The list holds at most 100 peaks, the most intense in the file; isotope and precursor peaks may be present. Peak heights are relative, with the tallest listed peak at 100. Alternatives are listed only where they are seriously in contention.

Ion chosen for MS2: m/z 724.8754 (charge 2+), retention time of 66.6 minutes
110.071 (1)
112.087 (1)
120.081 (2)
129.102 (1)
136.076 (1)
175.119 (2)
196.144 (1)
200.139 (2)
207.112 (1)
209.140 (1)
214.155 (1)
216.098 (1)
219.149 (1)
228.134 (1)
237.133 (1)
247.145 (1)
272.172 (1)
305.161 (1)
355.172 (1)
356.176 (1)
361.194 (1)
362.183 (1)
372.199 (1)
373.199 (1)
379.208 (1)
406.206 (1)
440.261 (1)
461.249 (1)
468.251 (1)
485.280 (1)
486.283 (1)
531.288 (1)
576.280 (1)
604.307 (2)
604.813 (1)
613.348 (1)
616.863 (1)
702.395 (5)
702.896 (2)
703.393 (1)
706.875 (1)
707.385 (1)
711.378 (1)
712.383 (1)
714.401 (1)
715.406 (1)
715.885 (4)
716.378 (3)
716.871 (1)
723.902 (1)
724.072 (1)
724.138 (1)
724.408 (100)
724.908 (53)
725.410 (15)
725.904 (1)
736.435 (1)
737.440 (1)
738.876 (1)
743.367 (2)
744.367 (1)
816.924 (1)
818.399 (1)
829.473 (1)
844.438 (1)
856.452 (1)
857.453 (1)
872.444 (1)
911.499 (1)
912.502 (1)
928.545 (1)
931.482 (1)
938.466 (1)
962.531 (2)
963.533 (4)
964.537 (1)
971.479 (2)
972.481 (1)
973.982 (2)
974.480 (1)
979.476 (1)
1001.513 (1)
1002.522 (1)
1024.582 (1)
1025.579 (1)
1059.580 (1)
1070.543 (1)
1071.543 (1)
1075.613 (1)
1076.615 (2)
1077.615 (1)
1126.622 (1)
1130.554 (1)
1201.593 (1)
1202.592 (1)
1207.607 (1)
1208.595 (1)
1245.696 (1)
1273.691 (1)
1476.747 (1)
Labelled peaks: 175.119 y1+, 531.288 y4+, 743.367 y6+, 856.452 y7+, 971.479 y8+, 1070.543 y9+, 1207.607 y10+, 604.307 y10++, 379.208 b3+, 361.194 b3-H2O+, 362.183 b3-NH3+, 461.249 b4-NH3+, 576.280 b5-NH3+, 214.155 a2+, 110.071 imm. H, 112.087 imm. R-NH3, 604.813 y10++ iso1, 744.367 y6+ iso1, 857.453 y7+ iso1, 972.481 y8+ iso1, 1071.543 y9+ iso1
Candidate peptides:
#1 QIHVDLPDLNER (high)
PTMs: none
Formula: C62H101N19O21
Theoretical neutral mass: 1447.7419 Da
Precursor mass error: -3.9 ppm
Bond coverage: 7 of 11
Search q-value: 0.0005
Observed mass: 1447.736 Da
Order not fixed by the main ion series: Q1-I2, P7-D8, L9-E11
Probable co-eluting peptide: TNRIPESIITFR [z=2] - 216.098 b2+, 372.199 b3+, 485.280 b4+, 711.378 b6+, 736.435 y6+, 911.499 b8+, 962.531 y8+, 1024.582 b9+, 1075.613 y9+

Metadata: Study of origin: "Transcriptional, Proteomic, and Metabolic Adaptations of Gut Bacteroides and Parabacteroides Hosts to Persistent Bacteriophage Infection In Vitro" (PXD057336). Digestion was done with trypsin. Recorded with HCD fragmentation (instrument: Orbitrap Exploris 480).